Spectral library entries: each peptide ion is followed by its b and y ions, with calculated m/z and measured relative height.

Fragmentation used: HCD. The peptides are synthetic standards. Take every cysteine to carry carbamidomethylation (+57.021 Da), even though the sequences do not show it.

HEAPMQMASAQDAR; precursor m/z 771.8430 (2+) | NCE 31
175.1190 → 0.060 "y1"
246.1561 → 0.480 "y2"
267.1088 → 0.760 "b2"
338.1459 → 0.320 "b3"
361.1830 → 0.030 "y3"
489.2416 → 0.030 "y4"
560.2787 → 0.030 "y5"
566.2391 → 0.020 "b5"
603.2737 → 0.080 "y11^2+"
638.7923 → 0.060 "y12^2+"
647.3107 → 0.090 "y6"
694.2977 → 0.040 "b6"
718.3478 → 0.160 "y7"
825.3382 → 0.040 "b7"
849.3883 → 0.170 "y8"
896.3753 → 0.030 "b8"
977.4469 → 0.120 "y9"
1108.4874 → 0.090 "y10"
1205.5402 → 1.000 "y11"
1276.5773 → 0.660 "y12"
1297.5300 → 0.070 "b12"
1405.6199 → 0.190 "y13"

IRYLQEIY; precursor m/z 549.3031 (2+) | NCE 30
182.0812 → 0.400 "y1"
270.1924 → 0.030 "b2"
295.1652 → 0.090 "y2"
337.7029 → 0.100 "b5^2+"
402.2242 → 0.140 "b6^2+"
433.2558 → 0.010 "b3"
546.3398 → 0.100 "b4"
674.3984 → 0.190 "b5"
803.4410 → 1.000 "b6"
916.5251 → 0.300 "b7"

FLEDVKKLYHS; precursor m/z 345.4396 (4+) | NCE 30
106.0499 → 0.580 "y1"
243.1088 → 1.000 "y2"
261.1598 → 0.280 "b2"
292.1764 → 0.670 "y7^3+"
324.1792 → 0.120 "y5^2+"
388.2267 → 0.740 "y6^2+"
406.1721 → 0.600 "y3"
411.2276 → 0.120 "y10^3+"
437.7609 → 0.670 "y7^2+"
495.2744 → 0.520 "y8^2+"
559.7957 → 0.850 "y9^2+"
647.3511 → 0.660 "y5"
775.4461 → 0.340 "y6"

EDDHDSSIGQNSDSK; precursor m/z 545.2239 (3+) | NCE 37
147.1128 → 0.130 "y1"
234.1448 → 0.640 "y2"
349.1718 → 0.170 "y3"
350.1145 → 0.020 "b6^2+"
436.2038 → 0.290 "y4"
497.1627 → 0.110 "b4"
550.2467 → 0.570 "y5"
612.1896 → 0.230 "b5"
678.3053 → 0.100 "y6"
699.2216 → 0.190 "b6"
735.3268 → 1.000 "y7"
786.2537 → 0.520 "b7"
848.4108 → 0.050 "y8"
899.3377 → 0.020 "b8"
956.3592 → 0.040 "b9"

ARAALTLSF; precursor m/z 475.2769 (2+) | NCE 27
166.0863 → 0.650 "y1"
253.1183 → 0.730 "y2"
292.6794 → 0.030 "b6^2+"
349.2214 → 0.020 "b7^2+"
366.2024 → 0.020 "y3"
370.2197 → 0.030 "b4"
392.7374 → 0.110 "b8^2+"
483.3038 → 0.120 "b5"
584.3515 → 0.440 "b6"
697.4355 → 1.000 "b7"
784.4676 → 0.550 "b8"

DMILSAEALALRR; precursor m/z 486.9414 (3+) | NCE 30
175.1190 → 0.050 "y1"
247.0747 → 0.240 "b2"
350.2348 → 0.040 "y6^2+"
360.1588 → 0.060 "b3"
450.2747 → 0.070 "y8^2+"
493.7907 → 0.450 "y9^2+"
550.3328 → 1.000 "y10^2+"
606.8748 → 0.750 "y11^2+"
672.3950 → 0.010 "y12^2+"
699.4624 → 0.010 "y6"

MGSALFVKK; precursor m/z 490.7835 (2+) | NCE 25
147.1128 → 0.140 "y1"
189.0692 → 0.230 "b2"
275.2078 → 0.130 "y2"
276.1013 → 0.120 "b3"
347.1384 → 0.060 "b4"
374.2762 → 0.070 "y3"
396.7525 → 0.200 "y7^2+"
425.2633 → 0.250 "y8^2+"
460.2224 → 0.050 "b5"
521.3446 → 0.200 "y4"
607.2908 → 0.040 "b6"
634.4286 → 0.210 "y5"
705.4658 → 0.170 "y6"
706.3593 → 0.050 "b7"
792.4978 → 0.380 "y7"
834.4542 → 0.020 "b8"
849.5193 → 1.000 "y8"

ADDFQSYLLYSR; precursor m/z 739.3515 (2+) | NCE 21
175.1190 → 0.074 "y1"
187.0713 → 0.074 "b2"
262.1510 → 0.368 "y2"
302.0983 → 0.353 "b3"
425.2143 → 0.588 "y3"
449.1667 → 0.221 "b4"
515.2719 → 0.044 "y8^2+"
538.2984 → 0.456 "y4"
577.2253 → 0.294 "b5"
588.8060 → 0.118 "y9^2+"
646.3195 → 0.044 "y10^2+"
651.3824 → 0.441 "y5"
664.2573 → 0.132 "b6"
703.8329 → 0.015 "y11^2+"
814.4457 → 0.368 "y6"
827.3206 → 0.103 "b7"
901.4778 → 1.000 "y7"
940.4047 → 0.147 "b8"
1029.5364 → 0.588 "y8"
1053.4888 → 0.191 "b9"
1176.6047 → 0.118 "y9"
1216.5521 → 0.103 "b10"
1291.6317 → 0.074 "y10"
1303.5841 → 0.015 "b11"

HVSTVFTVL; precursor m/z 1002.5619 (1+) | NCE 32
231.1703 → 0.050 "y2"
237.1346 → 1.000 "b2"
324.1666 → 0.180 "b3"
425.2143 → 0.320 "b4"
524.2827 → 0.410 "b5"
671.3511 → 0.310 "b6"
772.3988 → 0.270 "b7"
871.4672 → 0.170 "b8"

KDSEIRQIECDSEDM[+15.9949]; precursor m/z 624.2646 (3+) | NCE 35
166.0532 → 1.000 "y1"
244.1292 → 0.110 "b2"
281.0802 → 0.500 "y2"
331.1612 → 0.010 "b3"
365.1981 → 0.020 "b6^2+"
410.1228 → 0.010 "y3"
429.2274 → 0.060 "b7^2+"
460.2038 → 0.040 "b4"
485.7694 → 0.060 "b8^2+"
550.2908 → 0.150 "b9^2+"
573.2878 → 0.020 "b5"
630.3061 → 0.070 "b10^2+"
687.8195 → 0.320 "b11^2+"
729.3890 → 0.040 "b6"
731.3356 → 0.120 "b12^2+"
795.8569 → 0.070 "b13^2+"
853.3703 → 0.110 "b14^2+"
857.4476 → 0.050 "b7"
970.5316 → 0.050 "b8"
1099.5742 → 0.070 "b9"

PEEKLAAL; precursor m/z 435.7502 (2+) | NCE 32
132.1019 → 1.000 "y1"
203.1390 → 0.700 "y2"
227.1026 → 0.690 "b2"
274.1761 → 0.040 "y3"
299.1658 → 0.040 "b5^2+"
334.6843 → 0.290 "b6^2+"
356.1452 → 0.520 "b3"
370.2029 → 0.210 "b7^2+"
387.2602 → 0.050 "y4"
484.2402 → 0.470 "b4"
515.3552 → 0.220 "y5"
597.3243 → 0.410 "b5"
644.3978 → 0.350 "y6"
668.3614 → 0.480 "b6"
739.3985 → 0.300 "b7"
773.4404 → 0.440 "y7"

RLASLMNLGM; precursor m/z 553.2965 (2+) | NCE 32
150.0583 → 0.270 "y1"
207.0798 → 0.290 "y2"
320.1638 → 0.050 "y3"
393.7182 → 0.030 "b7^2+"
428.2616 → 0.030 "b4"
450.2602 → 0.040 "b8^2+"
541.3456 → 0.320 "b5"
672.3862 → 0.330 "b6"
786.4291 → 1.000 "b7"
899.5131 → 0.270 "b8"
956.5346 → 0.230 "b9"

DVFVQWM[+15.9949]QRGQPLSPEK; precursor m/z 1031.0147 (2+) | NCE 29
147.1128 → 0.083 "y1"
215.1026 → 0.125 "b2"
362.1711 → 0.375 "b3"
373.2082 → 1.000 "y3"
460.2402 → 0.500 "y4"
461.2395 → 0.167 "b4"
589.2980 → 0.083 "b5"
670.3770 → 0.708 "y6"
696.3299 → 0.042 "b11^2+"
736.8694 → 0.083 "y12^2+"
800.8987 → 0.083 "y13^2+"
850.4329 → 0.125 "y14^2+"
855.4570 → 0.083 "y8"
923.9670 → 0.167 "y15^2+"
973.5013 → 0.167 "y16^2+"
1011.5582 → 0.042 "y9"
1139.6167 → 0.042 "y10"
1206.5724 → 0.042 "b9"
1286.6521 → 0.083 "y11"
1391.6525 → 0.375 "b11"
1472.7314 → 0.083 "y12"
1600.7900 → 0.083 "y13"
1601.7893 → 0.167 "b13"
1688.8213 → 0.208 "b14"